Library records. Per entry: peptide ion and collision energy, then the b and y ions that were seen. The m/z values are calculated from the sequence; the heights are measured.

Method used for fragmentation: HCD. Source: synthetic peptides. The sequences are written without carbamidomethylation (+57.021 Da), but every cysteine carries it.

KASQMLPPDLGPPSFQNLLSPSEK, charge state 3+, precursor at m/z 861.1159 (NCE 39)
{147.113, 24} y1|{200.139, 8} b2|{276.155, 12} y2|{363.187, 20} y3|{460.240, 100} y4|{484.747, 7} b9^2|{546.270, 4} b5|{547.272, 66} y5
{659.354, 10} b6|{660.356, 28} y6|{673.851, 7} y12^2|{722.378, 31} y13^2|{756.407, 58} b7|{773.440, 12} y7|{887.483, 19} y8|{968.487, 23} b9
{1015.542, 7} y9|{1081.571, 6} b10|{1138.593, 24} b11|{1162.610, 7} y10|{1249.642, 9} y11|{1346.695, 18} y12

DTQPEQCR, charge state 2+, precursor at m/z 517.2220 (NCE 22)
{217.082, 11} b2|{345.140, 15} b3|{409.185, 11} y6^2|{689.304, 100} y5

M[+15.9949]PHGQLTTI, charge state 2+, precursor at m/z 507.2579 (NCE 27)
{132.102, 48} y1|{233.150, 100} y2|{245.095, 11} b2|{284.121, 3} b5^2|{334.197, 6} y3|{340.663, 8} b6^2|{391.187, 12} b7^2|{433.740, 6} y8^2
{439.176, 2} b4|{567.234, 19} b5|{680.318, 45} b6|{781.366, 54} b7|{866.473, 1} y8|{882.414, 31} b8

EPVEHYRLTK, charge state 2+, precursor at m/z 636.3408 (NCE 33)
{147.113, 77} y1|{227.103, 16} b2|{248.160, 18} y2|{409.238, 17} y6^2|{473.759, 20} y7^2|{517.346, 39} y4|{523.293, 17} y8^2|{563.288, 100} b9^2
{571.819, 61} y9^2|{680.409, 75} y5|{817.468, 60} y6|{946.510, 65} y7|{1045.579, 41} y8

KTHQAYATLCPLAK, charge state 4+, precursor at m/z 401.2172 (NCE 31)
{147.113, 25} y1|{214.647, 14} y4^2|{218.150, 46} y2|{248.137, 2} b4^2|{283.656, 7} b5^2|{294.662, 5} y5^2|{301.156, 1} b8^3|{331.234, 18} y3
{365.188, 14} b6^2|{367.209, 3} b3|{392.194, 4} b10^3|{400.706, 16} b7^2|{401.728, 20} y7^2|{428.287, 100} y4|{451.230, 33} b8^2|{495.267, 4} b4
{507.772, 4} b9^2|{566.305, 10} b5|{588.317, 35} y5|{701.401, 7} y6|{729.368, 6} b6|{800.405, 11} b7|{901.453, 15} b8|{1014.537, 1} b9

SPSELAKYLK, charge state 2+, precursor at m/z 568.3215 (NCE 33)
{147.113, 50} y1|{185.092, 49} b2|{260.197, 15} y2|{272.124, 10} b3|{368.242, 2} y6^2|{401.167, 18} b4|{423.260, 15} y3|{432.763, 1} y7^2
{438.727, 3} b8^2|{476.279, 37} y8^2|{495.269, 2} b9^2|{514.251, 14} b5|{524.805, 100} y9^2|{551.355, 11} y4|{585.288, 11} b6|{622.392, 30} y5
{713.383, 8} b7|{735.476, 30} y6|{864.519, 22} y7|{876.446, 13} b8|{951.551, 50} y8|{989.530, 15} b9|{1048.604, 2} y9

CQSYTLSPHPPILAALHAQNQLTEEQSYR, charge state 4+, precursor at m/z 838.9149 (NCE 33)
{175.119, 16} y1|{289.096, 96} b2|{338.182, 4} y2|{376.129, 44} b3|{425.214, 10} y3|{537.737, 7} b9^2|{553.273, 21} y4|{640.240, 4} b5
{682.315, 21} y5|{698.329, 2} y11^2|{728.047, 3} y19^3|{760.397, 46} y20^3|{802.377, 21} y13^2|{806.084, 14} y21^3|{811.358, 17} y6|{818.911, 3} b15^2
{838.435, 9} y22^3|{840.356, 3} b7|{858.919, 4} y14^2|{867.445, 11} y23^3|{894.437, 5} y15^2|{905.140, 4} y24^3|{912.406, 48} y7|{929.956, 6} y16^2
{938.823, 10} y25^3|{979.501, 3} b18^2|{986.498, 9} y17^2|{993.177, 10} y26^3|{1022.188, 30} y27^3|{1025.490, 32} y8|{1043.040, 4} y18^2|{1043.531, 8} b19^2
{1074.467, 7} b9|{1091.566, 28} y19^2|{1140.093, 100} y20^2|{1153.548, 16} y9|{1208.622, 8} y21^2|{1257.148, 15} y22^2|{1267.591, 29} y10|{1268.573, 18} b11
{1395.650, 24} y11|{1466.687, 27} y12|{1603.746, 10} y13|{1716.830, 3} y14

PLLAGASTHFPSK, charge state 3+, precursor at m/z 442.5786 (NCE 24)
{147.113, 11} y1|{211.144, 51} b2|{234.145, 2} y2|{308.166, 6} y5^2|{324.228, 10} b3|{331.198, 14} y3|{358.690, 3} y6^2|{395.265, 6} b4
{402.206, 4} y7^2|{424.735, 9} b9^2|{437.725, 9} y8^2|{452.287, 3} b5|{466.235, 29} y9^2|{478.266, 10} y4|{498.269, 4} b10^2|{501.754, 50} y10^2
{523.324, 2} b6|{558.296, 100} y11^2|{590.311, 7} b12^2|{614.838, 36} y12^2|{615.325, 26} y5|{716.373, 3} y6|{803.405, 5} y7|{931.463, 10} y9
{1002.500, 5} y10

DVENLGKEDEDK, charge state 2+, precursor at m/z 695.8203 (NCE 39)
{147.113, 55} y1|{215.103, 59} b2|{262.140, 59} y2|{344.145, 22} b3|{391.182, 19} y3|{458.188, 15} b4|{467.230, 13} y8^2|{506.209, 31} y4
{571.272, 10} b5|{628.294, 10} b6|{635.252, 38} y5|{763.347, 20} y6|{820.368, 100} y7|{933.452, 42} y8|{1047.495, 12} y9

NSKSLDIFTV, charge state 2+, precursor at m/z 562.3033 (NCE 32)
{118.086, 26} y1|{202.082, 4} b2|{219.134, 100} y2|{323.164, 2} b6^2|{330.177, 5} b3|{366.202, 5} y3|{379.706, 1} b7^2|{417.209, 5} b4
{453.240, 2} b8^2|{503.764, 10} b9^2|{530.293, 10} b5|{645.320, 54} b6|{758.404, 74} b7|{905.473, 25} b8|{922.524, 2} y8|{1006.520, 3} b9

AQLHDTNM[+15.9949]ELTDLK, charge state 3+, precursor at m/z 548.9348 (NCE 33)
{147.113, 51} y1|{200.103, 39} b2|{260.197, 100} y2|{313.187, 7} b3|{375.224, 16} y3|{390.685, 9} b7^2|{433.220, 3} y7^2|{450.246, 7} b4
{464.203, 19} b8^2|{476.271, 48} y4|{528.724, 2} b9^2|{565.273, 9} b5|{589.356, 48} y5|{635.790, 3} b11^2|{666.321, 12} b6|{666.809, 6} y11^2
{718.398, 32} y6|{723.351, 8} y12^2|{780.363, 26} b7|{865.434, 7} y7|{927.399, 8} b8|{1056.442, 7} b9|{1195.551, 3} y10

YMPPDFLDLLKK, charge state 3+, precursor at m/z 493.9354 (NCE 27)
{147.113, 12} y1|{275.208, 9} y2|{365.247, 10} y6^2|{388.292, 16} y3|{392.164, 24} b3|{438.781, 14} y7^2|{501.376, 18} y4|{544.821, 71} y9^2
{604.244, 55} b5|{616.403, 100} y5|{729.487, 24} y6|{751.312, 65} b6|{876.555, 10} y7

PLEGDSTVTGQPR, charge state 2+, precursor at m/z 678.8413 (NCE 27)
{175.119, 3} y1|{211.144, 50} b2|{272.172, 18} y2|{340.187, 28} b3|{397.208, 5} b4|{400.230, 3} y3|{457.252, 15} y4|{512.235, 21} b5
{558.299, 31} y5|{573.773, 4} y11^2|{599.267, 5} b6|{630.315, 9} y12^2|{657.368, 18} y6|{700.315, 4} b7|{758.416, 16} y7|{799.383, 4} b8
{845.448, 33} y8|{900.431, 3} b9|{960.474, 12} y9|{1017.496, 56} y10|{1085.511, 4} b11|{1146.539, 100} y11|{1259.623, 19} y12